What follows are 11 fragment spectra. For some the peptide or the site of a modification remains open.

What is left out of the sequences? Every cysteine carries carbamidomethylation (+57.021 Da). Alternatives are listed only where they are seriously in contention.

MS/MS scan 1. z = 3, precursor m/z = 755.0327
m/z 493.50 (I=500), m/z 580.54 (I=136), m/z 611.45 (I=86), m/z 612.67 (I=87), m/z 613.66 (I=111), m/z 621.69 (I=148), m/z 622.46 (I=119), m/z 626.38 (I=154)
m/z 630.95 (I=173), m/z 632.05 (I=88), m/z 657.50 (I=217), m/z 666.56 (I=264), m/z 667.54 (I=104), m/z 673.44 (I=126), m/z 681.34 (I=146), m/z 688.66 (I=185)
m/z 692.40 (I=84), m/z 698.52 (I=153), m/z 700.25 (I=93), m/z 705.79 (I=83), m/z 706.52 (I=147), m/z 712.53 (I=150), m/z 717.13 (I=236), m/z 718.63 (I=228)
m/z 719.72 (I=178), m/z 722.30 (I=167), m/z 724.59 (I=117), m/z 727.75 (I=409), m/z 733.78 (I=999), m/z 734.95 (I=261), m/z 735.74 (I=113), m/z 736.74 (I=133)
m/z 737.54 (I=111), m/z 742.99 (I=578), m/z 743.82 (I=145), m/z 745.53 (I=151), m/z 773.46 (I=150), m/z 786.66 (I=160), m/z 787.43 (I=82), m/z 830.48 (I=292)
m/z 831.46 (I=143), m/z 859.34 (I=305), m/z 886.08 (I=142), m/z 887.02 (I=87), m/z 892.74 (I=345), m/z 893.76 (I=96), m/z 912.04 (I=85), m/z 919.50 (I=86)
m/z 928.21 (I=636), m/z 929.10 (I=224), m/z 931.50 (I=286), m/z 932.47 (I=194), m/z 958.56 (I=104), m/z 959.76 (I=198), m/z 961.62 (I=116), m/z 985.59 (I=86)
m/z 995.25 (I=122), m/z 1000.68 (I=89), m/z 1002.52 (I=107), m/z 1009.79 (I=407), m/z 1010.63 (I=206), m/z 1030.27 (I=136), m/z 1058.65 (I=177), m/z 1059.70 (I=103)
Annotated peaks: 626.38 (y6); 773.46 (y7 +F); 830.48 (y8 +G); 931.50 (y9 +T); 1002.52 (y10 +A); 892.74 (y18++); 928.21 (y19++ +A); 1009.79 (y20++ +Y); 692.40 (b6); 580.54 (b11++); 630.95 (b12++ +T); 666.56 (b13++ +A); 717.13 (b14++ +T); 745.53 (b15++ +G); 912.04 (b18++ +FGE); 961.62 (b19++ +V); 1030.27 (b20++ +H); 831.46 (y8 isotope); 932.47 (y9 isotope)
Peptide: M(ox)PYAGRPPMAATATGFGEVHGK selected as M+1 (confidence 98%)

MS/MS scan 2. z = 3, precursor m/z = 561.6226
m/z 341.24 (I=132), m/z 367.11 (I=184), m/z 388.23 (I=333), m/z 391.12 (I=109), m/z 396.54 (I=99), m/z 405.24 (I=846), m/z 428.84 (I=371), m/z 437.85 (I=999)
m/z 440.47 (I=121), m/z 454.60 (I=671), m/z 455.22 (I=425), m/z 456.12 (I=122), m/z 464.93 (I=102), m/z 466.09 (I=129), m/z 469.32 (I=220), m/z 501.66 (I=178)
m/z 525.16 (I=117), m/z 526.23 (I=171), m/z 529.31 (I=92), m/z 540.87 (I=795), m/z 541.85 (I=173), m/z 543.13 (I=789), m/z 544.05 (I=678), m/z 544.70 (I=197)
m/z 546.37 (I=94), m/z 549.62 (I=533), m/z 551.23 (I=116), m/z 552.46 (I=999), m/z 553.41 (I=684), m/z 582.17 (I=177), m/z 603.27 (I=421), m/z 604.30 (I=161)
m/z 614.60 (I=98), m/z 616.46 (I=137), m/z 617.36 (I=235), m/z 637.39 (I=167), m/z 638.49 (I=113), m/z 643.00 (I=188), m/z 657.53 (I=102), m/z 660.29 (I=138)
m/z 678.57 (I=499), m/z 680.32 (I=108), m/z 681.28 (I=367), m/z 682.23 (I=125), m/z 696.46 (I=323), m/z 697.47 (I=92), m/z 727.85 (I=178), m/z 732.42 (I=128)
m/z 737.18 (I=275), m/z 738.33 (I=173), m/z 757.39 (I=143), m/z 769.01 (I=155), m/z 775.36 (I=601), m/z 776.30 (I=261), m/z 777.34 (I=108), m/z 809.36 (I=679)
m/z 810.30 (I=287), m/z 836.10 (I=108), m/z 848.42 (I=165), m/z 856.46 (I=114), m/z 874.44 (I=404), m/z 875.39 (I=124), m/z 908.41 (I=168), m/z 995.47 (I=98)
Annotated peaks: 546.37 (y5); 603.27 (y6 +G); 660.29 (y7 +G); 775.36 (y8 +N(deam)); 388.23 (y8++); 874.44 (y9 +V); 437.85 (y9++); 501.66 (y10++ +Q); 551.23 (y11++ +V); 582.17 (b5); 341.24 (b6++ +V); 809.36 (b7 +Q); 405.24 (b7++); 908.41 (b8 +V); 454.60 (b8++); 540.87 (b10++ +N(deam)G); 769.01 (b15++); 529.31 (y5-NH3); 681.28 (b6 or y13++); 604.30 (y6 isotope); 776.30 (y8 isotope); 810.30 (b7 isotope); 875.39 (y9 isotope)
Peptide: AHLMEVQVN(deam)GGTVAQK (confidence 98%)

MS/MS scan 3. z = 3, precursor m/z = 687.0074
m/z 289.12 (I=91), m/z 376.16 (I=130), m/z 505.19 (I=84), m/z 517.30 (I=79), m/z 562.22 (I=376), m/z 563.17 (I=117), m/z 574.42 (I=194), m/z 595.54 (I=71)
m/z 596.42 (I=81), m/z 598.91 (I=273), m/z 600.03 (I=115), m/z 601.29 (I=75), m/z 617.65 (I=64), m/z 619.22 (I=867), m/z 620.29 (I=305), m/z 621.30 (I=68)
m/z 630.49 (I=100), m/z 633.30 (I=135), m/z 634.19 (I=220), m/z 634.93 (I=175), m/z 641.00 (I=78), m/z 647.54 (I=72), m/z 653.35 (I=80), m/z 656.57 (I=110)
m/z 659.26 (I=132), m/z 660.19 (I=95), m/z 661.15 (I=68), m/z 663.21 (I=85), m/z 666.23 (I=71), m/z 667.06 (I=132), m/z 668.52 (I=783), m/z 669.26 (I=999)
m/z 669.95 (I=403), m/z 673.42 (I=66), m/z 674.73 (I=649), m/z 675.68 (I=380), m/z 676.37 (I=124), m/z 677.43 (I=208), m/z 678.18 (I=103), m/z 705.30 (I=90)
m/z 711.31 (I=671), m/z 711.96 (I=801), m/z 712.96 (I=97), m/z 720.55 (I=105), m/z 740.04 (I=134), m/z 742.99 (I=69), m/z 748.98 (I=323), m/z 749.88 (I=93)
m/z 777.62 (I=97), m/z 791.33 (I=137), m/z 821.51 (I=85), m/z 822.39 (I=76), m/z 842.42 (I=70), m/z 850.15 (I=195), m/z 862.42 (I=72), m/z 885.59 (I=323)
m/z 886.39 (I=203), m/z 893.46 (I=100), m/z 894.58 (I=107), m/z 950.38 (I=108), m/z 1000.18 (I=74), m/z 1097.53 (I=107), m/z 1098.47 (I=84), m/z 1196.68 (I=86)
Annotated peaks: 289.12 (y3 +GGR); 376.16 (y4 +S); 505.19 (y5 +E); 619.22 (y7 +GG); 791.33 (y9 +TA); 862.42 (y10 +A); 894.58 (y19++); 893.46 (b10); 950.38 (b11 +G); 1097.53 (b12 +F); 1196.68 (b13 +V); 598.91 (b13++); 634.19 (b14++ +A); 720.55 (b16++ +TA); 777.62 (b18++ +GG); 885.59 (b20++ +ES); 601.29 (y7-H2O); 574.42 (y13-H2O++); 666.23 (y15-H2O++); 821.51 (y17-H2O++); 711.31 (b16-H2O++); 562.22 (y6 or b7); 740.04 (b17-H2O++ or y16-H2O++); 748.98 (y16++ or b17++); 620.29 (y7 isotope); 1098.47 (b12 isotope)
Peptide: AAGAAGYFLAGFVATAGGESGGR selected as M+1 (confidence 99%)

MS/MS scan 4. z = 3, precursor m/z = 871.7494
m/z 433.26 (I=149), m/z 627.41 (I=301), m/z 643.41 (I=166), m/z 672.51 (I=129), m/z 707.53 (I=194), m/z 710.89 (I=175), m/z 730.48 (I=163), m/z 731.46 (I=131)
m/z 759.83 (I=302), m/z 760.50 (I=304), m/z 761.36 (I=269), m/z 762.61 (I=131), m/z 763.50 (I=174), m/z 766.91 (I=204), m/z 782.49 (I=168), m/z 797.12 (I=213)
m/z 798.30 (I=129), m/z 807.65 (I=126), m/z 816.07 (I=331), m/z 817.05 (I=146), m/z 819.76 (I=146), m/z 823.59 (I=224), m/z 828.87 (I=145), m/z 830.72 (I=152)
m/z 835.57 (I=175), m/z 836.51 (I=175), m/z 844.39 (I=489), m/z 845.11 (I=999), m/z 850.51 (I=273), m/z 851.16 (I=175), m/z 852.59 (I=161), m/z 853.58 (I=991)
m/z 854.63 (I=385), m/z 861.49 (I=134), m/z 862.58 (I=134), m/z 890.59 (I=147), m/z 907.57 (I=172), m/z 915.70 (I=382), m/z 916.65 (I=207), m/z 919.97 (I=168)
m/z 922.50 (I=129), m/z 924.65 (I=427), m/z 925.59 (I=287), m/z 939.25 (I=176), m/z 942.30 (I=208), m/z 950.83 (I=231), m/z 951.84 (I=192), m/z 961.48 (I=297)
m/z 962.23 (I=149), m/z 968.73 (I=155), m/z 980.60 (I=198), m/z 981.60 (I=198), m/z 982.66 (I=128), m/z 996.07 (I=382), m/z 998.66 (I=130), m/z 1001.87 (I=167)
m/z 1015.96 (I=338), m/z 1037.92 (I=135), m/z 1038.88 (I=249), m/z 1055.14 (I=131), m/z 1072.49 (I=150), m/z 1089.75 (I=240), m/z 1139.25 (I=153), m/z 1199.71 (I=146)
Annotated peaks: 433.26 (y4); 890.59 (y9); 816.07 (y16++); 844.39 (y17++ +G); 915.70 (y19++ +AA); 782.49 (b7); 853.58 (b8 +A); 924.65 (b9 +A); 981.60 (b10 +G); 797.12 (b16++); 861.49 (b17++ +E); 907.57 (b9-NH3); 835.57 (b8-H2O or y17-H2O++); 854.63 (b8 isotope); 925.59 (b9 isotope); 982.66 (b10 isotope)
Peptide: VQQLLAEAAGPEAGEQEEGAEAGSNR selected as M+2 (confidence 90%)

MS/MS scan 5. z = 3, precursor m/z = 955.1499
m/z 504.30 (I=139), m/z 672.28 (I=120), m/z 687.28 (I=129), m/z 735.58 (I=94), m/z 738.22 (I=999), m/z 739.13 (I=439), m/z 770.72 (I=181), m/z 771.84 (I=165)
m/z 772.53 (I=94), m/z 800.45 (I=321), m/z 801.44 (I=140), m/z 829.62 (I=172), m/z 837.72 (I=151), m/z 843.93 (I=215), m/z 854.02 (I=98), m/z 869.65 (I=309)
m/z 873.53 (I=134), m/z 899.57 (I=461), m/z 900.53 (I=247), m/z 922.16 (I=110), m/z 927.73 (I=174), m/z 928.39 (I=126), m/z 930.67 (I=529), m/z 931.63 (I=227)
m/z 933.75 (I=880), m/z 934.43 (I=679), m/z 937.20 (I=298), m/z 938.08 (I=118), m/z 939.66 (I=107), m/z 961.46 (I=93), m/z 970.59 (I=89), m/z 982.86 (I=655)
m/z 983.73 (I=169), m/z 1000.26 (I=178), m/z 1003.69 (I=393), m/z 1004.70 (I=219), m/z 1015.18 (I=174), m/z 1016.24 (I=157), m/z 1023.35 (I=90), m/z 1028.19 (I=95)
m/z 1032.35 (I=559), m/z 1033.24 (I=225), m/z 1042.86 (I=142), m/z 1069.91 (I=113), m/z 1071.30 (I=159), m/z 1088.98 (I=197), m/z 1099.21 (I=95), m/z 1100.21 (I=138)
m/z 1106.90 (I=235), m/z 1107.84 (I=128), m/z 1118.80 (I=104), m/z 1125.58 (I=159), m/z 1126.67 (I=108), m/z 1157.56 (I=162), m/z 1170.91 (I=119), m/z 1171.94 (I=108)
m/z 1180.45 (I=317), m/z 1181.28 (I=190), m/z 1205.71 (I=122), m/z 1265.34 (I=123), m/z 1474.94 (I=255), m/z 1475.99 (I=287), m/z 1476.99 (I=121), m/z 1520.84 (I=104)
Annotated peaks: 504.30 (y4); 1003.69 (y9); 1118.80 (y10 +D); 1205.71 (y11 +S); 869.65 (y17++); 933.75 (y18++ +E); 982.86 (y19++ +P); 1032.35 (y20++ +V); 1088.98 (y21++ +I); 1157.56 (y22++ +H); 854.02 (y24+++ +MD); 687.28 (b6); 800.45 (b7 +I); 899.57 (b8 +V); 1125.58 (b10 +PE); 1520.84 (b15); 829.62 (b16++ +H); 930.67 (b18++ +SD); 1071.30 (b21++ +PLA); 1106.90 (b22++ +A); 738.22 (b22+++); 1180.45 (b23++ +F); 801.44 (b7 isotope); 900.53 (b8 isotope); 1004.70 (y9 isotope); 1126.67 (b10 isotope)
Peptide: FGVMDHIVPEPLGGAHSDPLAAFPM(ox)IK selected as M+1 (confidence 98%)

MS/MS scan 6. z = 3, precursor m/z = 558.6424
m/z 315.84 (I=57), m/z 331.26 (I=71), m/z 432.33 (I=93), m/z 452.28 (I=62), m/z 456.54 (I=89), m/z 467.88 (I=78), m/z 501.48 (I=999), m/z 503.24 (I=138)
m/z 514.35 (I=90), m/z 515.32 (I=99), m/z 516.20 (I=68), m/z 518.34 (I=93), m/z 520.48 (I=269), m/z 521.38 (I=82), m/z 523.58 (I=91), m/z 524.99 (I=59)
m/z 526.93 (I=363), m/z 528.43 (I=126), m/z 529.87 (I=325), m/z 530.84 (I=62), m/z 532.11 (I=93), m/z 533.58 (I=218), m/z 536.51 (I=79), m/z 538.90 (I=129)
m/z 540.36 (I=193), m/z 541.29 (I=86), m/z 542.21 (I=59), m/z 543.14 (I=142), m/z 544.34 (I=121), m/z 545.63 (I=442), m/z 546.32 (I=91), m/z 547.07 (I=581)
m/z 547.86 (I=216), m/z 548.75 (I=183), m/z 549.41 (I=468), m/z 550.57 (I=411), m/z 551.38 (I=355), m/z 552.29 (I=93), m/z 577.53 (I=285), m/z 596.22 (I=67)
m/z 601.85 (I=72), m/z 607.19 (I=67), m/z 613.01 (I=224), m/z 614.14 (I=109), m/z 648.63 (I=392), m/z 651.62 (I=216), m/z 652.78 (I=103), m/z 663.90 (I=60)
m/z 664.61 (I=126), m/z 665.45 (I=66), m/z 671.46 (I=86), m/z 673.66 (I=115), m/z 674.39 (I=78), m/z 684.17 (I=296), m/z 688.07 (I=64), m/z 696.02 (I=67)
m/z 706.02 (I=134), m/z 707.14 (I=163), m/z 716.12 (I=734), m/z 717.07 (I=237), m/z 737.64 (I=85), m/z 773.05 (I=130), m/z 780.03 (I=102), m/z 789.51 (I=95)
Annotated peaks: 331.26 (y3 +GVR); 651.62 (y12++); 716.12 (y13++ +E); 780.03 (y14++ +K); 671.46 (b12++ or a6)
Peptide: IKEAQEKTGLQDGVR selected as M+2 (confidence 90%)

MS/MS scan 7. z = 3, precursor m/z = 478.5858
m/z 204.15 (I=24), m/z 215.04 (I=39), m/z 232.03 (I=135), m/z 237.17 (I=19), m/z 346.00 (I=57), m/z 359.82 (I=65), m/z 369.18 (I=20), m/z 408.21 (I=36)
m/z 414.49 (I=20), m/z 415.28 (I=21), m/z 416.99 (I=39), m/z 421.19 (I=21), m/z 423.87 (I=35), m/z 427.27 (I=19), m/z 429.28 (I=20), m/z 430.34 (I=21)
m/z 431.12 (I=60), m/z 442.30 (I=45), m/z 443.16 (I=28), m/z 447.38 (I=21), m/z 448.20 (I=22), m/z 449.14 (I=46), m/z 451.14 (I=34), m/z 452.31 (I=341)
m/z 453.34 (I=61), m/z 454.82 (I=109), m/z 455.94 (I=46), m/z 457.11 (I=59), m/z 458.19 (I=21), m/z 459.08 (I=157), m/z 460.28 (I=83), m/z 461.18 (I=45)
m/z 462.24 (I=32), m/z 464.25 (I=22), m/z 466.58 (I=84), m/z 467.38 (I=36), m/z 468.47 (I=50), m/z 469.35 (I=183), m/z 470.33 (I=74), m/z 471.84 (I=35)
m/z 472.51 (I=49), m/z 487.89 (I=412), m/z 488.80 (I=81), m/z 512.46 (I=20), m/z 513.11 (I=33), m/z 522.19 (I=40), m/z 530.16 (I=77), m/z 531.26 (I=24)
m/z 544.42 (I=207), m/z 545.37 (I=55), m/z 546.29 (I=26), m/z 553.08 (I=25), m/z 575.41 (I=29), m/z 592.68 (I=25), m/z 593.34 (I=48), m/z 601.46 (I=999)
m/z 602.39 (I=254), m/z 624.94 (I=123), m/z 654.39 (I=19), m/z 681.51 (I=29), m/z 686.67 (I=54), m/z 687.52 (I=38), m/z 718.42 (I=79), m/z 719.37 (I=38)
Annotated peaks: 522.19 (y4); 718.42 (y6 +PV); 452.31 (y8++ +GK); 487.89 (y9++ +A); 544.42 (y10++ +L); 601.46 (y11++ +N); 454.82 (y12+++ +C); 232.03 (b2 +AC); 346.00 (b3 +N); 459.08 (b4 +L); 530.16 (b5 +A); 531.26 (b5 isotope); 719.37 (y6 isotope)
Peptide: ACNLAGKPVM(ox)VTR selected as M+1 (confidence 99%)

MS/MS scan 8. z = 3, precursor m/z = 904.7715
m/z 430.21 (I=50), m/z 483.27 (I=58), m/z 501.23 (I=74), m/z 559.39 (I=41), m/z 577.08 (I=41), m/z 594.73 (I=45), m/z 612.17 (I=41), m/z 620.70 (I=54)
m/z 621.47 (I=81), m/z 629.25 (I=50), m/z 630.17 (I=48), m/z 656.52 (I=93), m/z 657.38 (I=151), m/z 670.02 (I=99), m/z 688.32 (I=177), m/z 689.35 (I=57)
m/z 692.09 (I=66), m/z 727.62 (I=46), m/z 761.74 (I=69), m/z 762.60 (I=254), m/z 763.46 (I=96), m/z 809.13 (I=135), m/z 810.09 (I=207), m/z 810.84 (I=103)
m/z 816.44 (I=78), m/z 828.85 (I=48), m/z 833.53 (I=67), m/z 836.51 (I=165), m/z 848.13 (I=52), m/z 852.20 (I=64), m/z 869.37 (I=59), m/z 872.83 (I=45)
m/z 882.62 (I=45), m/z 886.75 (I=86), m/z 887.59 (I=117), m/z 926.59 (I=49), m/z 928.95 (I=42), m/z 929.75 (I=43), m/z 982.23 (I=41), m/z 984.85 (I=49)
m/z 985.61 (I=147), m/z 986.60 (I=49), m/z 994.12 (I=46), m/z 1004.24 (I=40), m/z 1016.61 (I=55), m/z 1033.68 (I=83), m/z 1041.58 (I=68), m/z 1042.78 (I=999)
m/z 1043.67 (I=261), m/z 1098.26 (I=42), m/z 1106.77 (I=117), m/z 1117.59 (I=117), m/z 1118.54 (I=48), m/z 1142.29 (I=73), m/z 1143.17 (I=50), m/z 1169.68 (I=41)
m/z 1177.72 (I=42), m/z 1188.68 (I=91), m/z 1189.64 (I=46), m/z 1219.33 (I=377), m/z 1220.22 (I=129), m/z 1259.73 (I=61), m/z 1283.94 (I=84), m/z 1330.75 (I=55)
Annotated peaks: 688.32 (y6); 816.44 (y7 +K); 887.59 (y8 +A); 1016.61 (y9 +E); 1117.59 (y10 +T); 559.39 (y10++); 1188.68 (y11 +A); 1259.73 (y12 +A); 1330.75 (y13 +A); 836.51 (y18++); 994.12 (y21++ +EAN(deam)); 1042.78 (y22++ +P); 1106.77 (y23++ +K); 1142.29 (y24++ +A); 430.21 (b5); 501.23 (b6 +A); 926.59 (b10); 1041.58 (b11 +N(deam)); 1169.68 (b13 +GA); 656.52 (b15++ +AA); 1219.33 (b27++); 1283.94 (b28++ +E); 1033.68 (y22-H2O++); 483.27 (b6-H2O); 689.35 (y6 isotope); 1118.54 (y10 isotope); 1189.64 (y11 isotope)
Peptide: SAAAEAKPEAN(deam)GAAAAAAATEAKPAEDEK (confidence 95%)

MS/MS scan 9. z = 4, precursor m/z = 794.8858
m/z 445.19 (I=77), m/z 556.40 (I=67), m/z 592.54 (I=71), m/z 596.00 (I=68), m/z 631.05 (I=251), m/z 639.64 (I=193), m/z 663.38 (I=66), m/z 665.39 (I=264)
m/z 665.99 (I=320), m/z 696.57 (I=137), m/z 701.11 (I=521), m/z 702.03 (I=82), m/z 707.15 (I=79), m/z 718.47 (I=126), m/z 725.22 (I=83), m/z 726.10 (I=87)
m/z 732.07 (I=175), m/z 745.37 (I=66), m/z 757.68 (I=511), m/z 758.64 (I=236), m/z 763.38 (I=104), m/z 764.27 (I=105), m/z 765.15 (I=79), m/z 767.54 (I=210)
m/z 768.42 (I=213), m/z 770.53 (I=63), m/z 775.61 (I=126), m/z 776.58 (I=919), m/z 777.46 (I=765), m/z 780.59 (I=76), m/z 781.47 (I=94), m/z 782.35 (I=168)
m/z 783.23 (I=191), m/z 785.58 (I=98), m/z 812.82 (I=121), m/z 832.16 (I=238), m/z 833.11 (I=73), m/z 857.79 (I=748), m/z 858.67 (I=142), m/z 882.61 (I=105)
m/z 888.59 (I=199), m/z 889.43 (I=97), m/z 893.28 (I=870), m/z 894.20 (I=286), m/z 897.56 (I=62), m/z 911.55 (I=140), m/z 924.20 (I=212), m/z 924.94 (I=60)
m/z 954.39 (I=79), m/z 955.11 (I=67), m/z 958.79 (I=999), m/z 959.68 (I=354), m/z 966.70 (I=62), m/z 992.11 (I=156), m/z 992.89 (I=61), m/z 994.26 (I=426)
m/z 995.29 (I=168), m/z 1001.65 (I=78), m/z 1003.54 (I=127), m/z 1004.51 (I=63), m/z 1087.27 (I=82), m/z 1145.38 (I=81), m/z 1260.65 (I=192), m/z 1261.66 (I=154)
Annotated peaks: 897.56 (y8); 556.40 (y10++ +TL); 665.39 (y12++ +FA); 701.11 (y13++ +A); 857.79 (y16++ +EAL); 893.28 (y17++ +A); 958.79 (y18++ +M); 639.64 (y18+++); 994.26 (y19++ +A); 1087.27 (y20++ +W); 725.22 (y20+++); 954.39 (y27+++); 992.11 (y28+++ +I); 445.19 (b4); 718.47 (b7 +SGE); 1003.54 (b10 +GLD); 1260.65 (b12 +WA); 832.16 (b16++); 924.20 (b18++ +LA); 757.68 (y14++ or y21-H2O+++); 888.59 (b17++ or b9); 1004.51 (b10 isotope); 1261.66 (b12 isotope)
Peptide: AMIESGEGLDWAMAEALAFATLVSEGNHVR selected as M+1 (confidence 98%)

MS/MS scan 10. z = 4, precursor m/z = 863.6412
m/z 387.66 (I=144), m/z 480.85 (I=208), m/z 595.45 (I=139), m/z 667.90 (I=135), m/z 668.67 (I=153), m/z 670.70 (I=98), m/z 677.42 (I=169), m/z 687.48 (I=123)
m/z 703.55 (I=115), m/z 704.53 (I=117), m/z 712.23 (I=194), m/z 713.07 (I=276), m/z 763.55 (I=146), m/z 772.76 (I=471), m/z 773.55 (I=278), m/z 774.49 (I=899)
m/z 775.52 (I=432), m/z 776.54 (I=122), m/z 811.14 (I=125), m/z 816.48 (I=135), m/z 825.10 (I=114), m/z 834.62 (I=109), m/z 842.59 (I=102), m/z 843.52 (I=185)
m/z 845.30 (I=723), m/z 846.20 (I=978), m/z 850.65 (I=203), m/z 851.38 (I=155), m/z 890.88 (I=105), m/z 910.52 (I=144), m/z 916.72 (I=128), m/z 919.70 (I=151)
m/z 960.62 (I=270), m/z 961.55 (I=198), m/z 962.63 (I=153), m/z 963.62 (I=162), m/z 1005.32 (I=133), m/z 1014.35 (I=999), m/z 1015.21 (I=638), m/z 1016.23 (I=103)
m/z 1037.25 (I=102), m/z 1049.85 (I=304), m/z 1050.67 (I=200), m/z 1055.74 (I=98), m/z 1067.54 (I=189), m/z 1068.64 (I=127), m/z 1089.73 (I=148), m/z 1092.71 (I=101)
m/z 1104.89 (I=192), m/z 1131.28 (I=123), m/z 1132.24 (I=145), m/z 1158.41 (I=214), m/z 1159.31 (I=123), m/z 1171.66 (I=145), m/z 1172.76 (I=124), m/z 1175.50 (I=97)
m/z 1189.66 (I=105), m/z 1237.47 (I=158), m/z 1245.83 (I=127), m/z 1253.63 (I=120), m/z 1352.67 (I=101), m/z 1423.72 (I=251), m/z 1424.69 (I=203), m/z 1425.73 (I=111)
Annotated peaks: 677.42 (y5); 774.49 (y6 +P); 960.62 (y7 +W); 480.85 (y7++); 1089.73 (y8 +E); 763.55 (y12++); 842.59 (y14++ +AS); 1014.35 (y17++ +PVF); 1049.85 (y18++ +A); 1131.28 (y19++ +Y); 687.48 (b7); 816.48 (b8 +E); 1189.66 (b12); 1352.67 (b13 +Y); 1423.72 (b14 +A); 919.70 (b18++); 1245.83 (b24++); 1171.66 (b12-H2O); 910.52 (b18-H2O++); 775.52 (y6 isotope); 961.55 (y7 isotope); 1172.76 (b12-H2O isotope); 1424.69 (b14 isotope)
Peptide: LGGSQLMEDGNSYAPVFASSDSFEWPTWQSR selected as M+2 (confidence 90%)

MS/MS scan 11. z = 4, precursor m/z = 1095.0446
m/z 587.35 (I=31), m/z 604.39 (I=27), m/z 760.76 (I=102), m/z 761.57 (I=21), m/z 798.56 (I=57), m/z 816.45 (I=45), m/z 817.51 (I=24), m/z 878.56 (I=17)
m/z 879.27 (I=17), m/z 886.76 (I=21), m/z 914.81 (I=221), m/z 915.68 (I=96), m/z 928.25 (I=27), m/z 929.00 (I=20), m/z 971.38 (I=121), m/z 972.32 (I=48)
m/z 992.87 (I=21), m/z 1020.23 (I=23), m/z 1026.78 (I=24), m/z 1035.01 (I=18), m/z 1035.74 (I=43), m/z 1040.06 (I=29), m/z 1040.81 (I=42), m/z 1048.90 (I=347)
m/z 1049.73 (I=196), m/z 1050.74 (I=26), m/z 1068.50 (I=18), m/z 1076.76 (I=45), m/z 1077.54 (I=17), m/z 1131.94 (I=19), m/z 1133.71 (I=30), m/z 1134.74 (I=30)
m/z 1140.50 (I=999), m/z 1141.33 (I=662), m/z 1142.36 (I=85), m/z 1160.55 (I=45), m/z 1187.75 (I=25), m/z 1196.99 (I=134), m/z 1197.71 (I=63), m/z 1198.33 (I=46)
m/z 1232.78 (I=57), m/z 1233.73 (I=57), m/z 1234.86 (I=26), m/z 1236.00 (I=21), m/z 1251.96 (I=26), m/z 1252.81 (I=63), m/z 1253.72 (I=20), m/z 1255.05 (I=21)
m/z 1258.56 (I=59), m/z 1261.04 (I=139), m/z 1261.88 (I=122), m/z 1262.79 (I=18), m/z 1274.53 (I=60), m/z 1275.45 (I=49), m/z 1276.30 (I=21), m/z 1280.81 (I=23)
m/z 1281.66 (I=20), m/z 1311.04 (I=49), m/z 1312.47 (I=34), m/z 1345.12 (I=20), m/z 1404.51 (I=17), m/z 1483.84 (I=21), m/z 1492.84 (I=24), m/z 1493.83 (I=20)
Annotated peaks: 1140.50 (y21++); 1196.99 (y22++ +L); 1261.04 (y23++ +Q); 1311.04 (y24++ +V); 604.39 (b5); 816.45 (b7 +PD); 1133.71 (b10 +PGY); 1232.78 (b11 +V); 1274.53 (b23++); 1048.90 (y9 or y29+++); 817.51 (b7 isotope)
Peptide: QVVNYPDPGYVSYSGEVQLPLQIPEEPDAAAEGN(deam)LFRPSK selected as M+2 (confidence 80%)

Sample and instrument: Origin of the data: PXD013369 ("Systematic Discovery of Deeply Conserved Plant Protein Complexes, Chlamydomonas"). The analysed material came from Chlamydomonas reinhardtii. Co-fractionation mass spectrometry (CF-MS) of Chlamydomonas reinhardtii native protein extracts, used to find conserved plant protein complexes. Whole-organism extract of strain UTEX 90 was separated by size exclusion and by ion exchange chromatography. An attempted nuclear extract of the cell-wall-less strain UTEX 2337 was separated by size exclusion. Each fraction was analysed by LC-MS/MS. Enzyme used for proteolysis: trypsin. Low-resolution MS/MS; allow 0.5 m/z on fragment masses.